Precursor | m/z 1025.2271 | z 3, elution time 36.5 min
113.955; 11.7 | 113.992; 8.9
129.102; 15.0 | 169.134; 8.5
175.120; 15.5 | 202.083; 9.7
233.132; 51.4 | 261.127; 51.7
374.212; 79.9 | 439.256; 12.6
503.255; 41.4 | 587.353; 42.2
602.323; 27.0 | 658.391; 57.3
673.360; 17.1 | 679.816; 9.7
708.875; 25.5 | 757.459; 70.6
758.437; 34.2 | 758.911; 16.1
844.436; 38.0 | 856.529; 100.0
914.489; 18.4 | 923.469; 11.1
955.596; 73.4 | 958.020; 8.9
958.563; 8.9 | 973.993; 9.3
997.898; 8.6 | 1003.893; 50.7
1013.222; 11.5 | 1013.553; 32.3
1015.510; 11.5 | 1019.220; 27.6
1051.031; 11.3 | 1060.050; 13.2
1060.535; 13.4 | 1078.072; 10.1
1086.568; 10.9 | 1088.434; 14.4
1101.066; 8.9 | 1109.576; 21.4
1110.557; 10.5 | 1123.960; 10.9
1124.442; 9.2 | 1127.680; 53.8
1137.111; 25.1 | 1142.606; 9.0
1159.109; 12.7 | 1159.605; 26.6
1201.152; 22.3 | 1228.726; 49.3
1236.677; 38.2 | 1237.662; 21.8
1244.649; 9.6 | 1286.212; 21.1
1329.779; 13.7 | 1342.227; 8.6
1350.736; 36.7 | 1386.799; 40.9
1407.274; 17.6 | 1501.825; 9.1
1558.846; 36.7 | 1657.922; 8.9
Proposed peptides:
#1 M(ox)LIEVAKTQEKEVGDGTTTAVVVAGELLR (confidence 99%)
PTMs: oxidation on M1
Monoisotopic mass: 3072.6377 Da
Explained intensity: 79%
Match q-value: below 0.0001
Neutral mass: 3072.659 Da
Residues the ladder does not order: M1-L2, T8-E10, K11-E12, T19-A20, G25-L28
Peak annotations:
175.120,y1
233.132,a2
261.127,b2
374.212,b3
439.256,b4-CH4SO
503.255,b4
587.353,y5
602.323,b5
658.391,y6
673.360,b6
708.875,b12++
757.459,y7
844.436,b15++
856.529,y8
923.469,b17++
955.596,y9
973.993,b18++
1003.893,precursor-CH4SO+++
1015.510,b19-H2O++
1019.220,precursor-H2O+++
1051.031,b20-H2O++
1078.072,y21-NH3++
1101.066,b21-NH3++
1109.576,b21++
1127.680,y11
1137.111,y22++
1159.109,b22++
1159.605,b10
1201.152,y23++
1228.726,y12
1236.677,y24++
1286.212,y25++
1329.779,y13
1350.736,y26++
1386.799,y14
1407.274,y27++
1501.825,y15
1558.846,y16
1657.922,y17

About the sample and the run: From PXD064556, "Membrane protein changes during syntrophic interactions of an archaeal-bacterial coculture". The study's record names Nitratidesulfovibrio vulgaris str. Hildenborough and Methanococcus maripaludis S2. Sample details: treatment: monoculture; material: whole cells; medium: CCMA medium, anaerobic, 37 °C; time: stationary phase. Proteins were digested with trypsin. For these measurements the instrument was Orbitrap Exploris 480 and fragmentation was done by HCD.